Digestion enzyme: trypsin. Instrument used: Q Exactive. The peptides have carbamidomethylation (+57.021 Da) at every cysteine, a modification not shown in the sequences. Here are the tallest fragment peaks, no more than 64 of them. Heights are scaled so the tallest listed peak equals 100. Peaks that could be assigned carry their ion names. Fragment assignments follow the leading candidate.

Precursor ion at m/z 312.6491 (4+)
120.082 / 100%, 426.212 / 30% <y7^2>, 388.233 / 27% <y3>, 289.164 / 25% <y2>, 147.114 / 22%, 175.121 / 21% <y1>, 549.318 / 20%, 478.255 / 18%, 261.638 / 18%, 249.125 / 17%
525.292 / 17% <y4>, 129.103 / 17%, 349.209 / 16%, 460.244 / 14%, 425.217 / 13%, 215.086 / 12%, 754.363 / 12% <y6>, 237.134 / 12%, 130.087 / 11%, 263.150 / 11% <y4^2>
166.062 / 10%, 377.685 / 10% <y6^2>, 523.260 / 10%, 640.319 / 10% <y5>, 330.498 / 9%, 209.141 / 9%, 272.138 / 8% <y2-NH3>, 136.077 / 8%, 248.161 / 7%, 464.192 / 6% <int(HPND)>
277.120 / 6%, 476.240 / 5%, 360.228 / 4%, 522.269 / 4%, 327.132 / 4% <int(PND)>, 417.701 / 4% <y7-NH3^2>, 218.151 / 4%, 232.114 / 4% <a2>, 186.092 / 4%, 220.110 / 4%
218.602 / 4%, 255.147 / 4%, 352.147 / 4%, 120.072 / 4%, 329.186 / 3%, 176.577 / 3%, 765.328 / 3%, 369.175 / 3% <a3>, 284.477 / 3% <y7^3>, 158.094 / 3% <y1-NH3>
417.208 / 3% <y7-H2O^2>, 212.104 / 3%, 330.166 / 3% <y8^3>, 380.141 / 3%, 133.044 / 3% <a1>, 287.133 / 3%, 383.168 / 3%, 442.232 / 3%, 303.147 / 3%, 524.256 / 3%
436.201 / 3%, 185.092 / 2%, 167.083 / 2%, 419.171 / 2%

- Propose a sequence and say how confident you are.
  CVHPNDHVNR [99%]

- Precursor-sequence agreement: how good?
  By calculation the m/z is 312.6479, which means an error of +3.8 ppm.

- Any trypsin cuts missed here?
  No missed sites.

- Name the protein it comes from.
  Fumarate hydratase 1, mitochondrial (FUM1, P93033), residues 155 to 164 (not unique: other genes encoding it, 2).